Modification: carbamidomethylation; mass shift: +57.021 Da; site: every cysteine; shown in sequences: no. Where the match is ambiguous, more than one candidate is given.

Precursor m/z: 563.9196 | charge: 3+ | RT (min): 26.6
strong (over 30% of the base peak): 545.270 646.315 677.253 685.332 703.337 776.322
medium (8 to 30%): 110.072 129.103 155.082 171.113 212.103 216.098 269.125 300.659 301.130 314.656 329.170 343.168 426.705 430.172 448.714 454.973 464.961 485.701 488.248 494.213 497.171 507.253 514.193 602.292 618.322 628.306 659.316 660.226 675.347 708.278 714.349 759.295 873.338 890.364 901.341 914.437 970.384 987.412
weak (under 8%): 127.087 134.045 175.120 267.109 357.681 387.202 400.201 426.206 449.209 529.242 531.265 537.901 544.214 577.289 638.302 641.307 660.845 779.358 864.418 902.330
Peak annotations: y1+ (134.045) | y4+ (514.193) | y5+ (677.253) | y6+ (776.322) | y7+ (890.364) | y8+ (987.412) | y8++ (494.213) | b3+ (387.202) | b4+ (488.248) | b5+ (545.270) | b6+ (646.315) | b7+ (703.337) | b9+ (914.437) | b10++ (507.253) | y4-NH3+ (497.171) | y5-NH3+ (660.226) | y6-NH3+ (759.295) | y7-NH3+ (873.338) | y8-NH3+ (970.384) | y8-NH3++ (485.701) | b2-NH3+ (269.125) | b6-H2O+ (628.306) | b6-H2O++ (314.656) | b7-H2O+ (685.332) | b7-H2O++ (343.168) | b9-H2O++ (448.714) | b9-NH3++ (449.209) | a6+ (618.322) | a7+ (675.347) | internal-GP-CO (127.087) | internal-GP (155.082) | internal-PN (212.103) | internal-GTG (216.098) | internal-HE (267.109) | internal-YH (301.130) | internal-VYH (400.201) | internal-YHE (430.172) | internal-VYHE (529.242) | internal-YHEN (544.214) | immonium H (110.072)
Best match: RETTGTGPNVYHEND
Match confidence: secure, 99%
Formula: C69H104N22O28
Cleavages seen: 10 of 14
Precursor neutral mass: 1688.737 Da

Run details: Organism(s): Homo sapiens. Peptides were fragmented with HCD.